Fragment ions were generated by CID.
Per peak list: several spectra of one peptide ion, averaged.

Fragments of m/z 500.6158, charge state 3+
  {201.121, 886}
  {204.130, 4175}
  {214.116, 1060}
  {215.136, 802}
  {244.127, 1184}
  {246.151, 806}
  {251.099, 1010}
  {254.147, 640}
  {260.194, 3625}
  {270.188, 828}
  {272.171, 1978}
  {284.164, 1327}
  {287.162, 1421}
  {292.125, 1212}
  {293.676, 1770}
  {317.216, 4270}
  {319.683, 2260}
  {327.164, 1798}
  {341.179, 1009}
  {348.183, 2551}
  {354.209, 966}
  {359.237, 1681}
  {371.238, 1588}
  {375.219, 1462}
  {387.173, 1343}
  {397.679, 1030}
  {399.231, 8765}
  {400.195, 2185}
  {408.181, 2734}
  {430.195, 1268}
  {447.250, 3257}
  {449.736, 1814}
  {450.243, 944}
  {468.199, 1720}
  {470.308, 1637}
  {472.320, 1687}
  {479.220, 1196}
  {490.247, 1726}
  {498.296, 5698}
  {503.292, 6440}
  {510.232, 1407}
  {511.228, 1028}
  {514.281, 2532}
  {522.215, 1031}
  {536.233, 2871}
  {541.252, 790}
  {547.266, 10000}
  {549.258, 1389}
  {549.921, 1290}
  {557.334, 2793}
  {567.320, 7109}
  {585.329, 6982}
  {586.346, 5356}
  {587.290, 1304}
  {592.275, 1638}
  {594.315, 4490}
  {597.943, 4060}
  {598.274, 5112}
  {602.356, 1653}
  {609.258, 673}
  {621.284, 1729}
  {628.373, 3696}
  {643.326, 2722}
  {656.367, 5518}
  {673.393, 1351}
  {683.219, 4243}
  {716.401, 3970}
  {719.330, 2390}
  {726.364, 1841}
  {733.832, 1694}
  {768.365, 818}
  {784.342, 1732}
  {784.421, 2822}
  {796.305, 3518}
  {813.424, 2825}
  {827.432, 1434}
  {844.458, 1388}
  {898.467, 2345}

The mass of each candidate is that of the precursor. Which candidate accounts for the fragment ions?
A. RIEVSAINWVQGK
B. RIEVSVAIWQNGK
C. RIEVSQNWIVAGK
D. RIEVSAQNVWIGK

The answer is D. Count the b and y ions that match: 7 for A, 5 for B, 7 for C and 14 for D.

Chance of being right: 99%
Peak identities:
y2 204.130
y3 317.216
y4 503.292
y5 602.356
y6 716.401
y7 844.458
b2 270.188
b3 399.231
b4 498.296
b5 585.329
b6 656.367
b7 784.421
b8 898.467
b8(2+) 449.736
y7-NH3 827.432
b5-H2O 567.320
b5-H2O(2+) 284.164
b6-H2O(2+) 319.683
a3 371.238
a4 470.308
a5 557.334
a6 628.373
int. NVW 400.195
b8(2+) isotope 450.243